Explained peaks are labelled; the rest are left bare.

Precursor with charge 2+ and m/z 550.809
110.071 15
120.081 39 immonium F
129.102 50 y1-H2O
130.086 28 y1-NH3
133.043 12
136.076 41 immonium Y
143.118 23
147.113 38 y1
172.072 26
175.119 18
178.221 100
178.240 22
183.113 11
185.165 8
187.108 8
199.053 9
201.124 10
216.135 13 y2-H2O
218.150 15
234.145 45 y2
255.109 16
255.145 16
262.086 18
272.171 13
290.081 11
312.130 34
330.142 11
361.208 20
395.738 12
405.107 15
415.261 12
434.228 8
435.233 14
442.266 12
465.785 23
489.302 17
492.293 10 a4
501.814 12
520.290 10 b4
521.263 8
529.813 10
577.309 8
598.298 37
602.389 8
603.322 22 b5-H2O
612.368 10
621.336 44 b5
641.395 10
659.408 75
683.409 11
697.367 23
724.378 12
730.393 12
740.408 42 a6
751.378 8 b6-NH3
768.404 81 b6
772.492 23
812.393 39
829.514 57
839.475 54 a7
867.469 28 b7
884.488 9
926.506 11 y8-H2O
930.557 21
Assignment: RYTVTFVSK
Reliability: 0.99
Intensity explained: 38%
Bond coverage: 5 of 8
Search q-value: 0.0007
Observed mass: 1099.603 Da
Order taken from the database: R1-V4

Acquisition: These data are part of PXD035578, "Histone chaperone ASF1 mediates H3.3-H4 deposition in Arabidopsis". The sample material stems from Arabidopsis thaliana. Experimental condition: strain: Col-0; method: IP-MS, 140 min gradient, Orbitrap. Cleaved with trypsin. How were the ions fragmented? By HCD.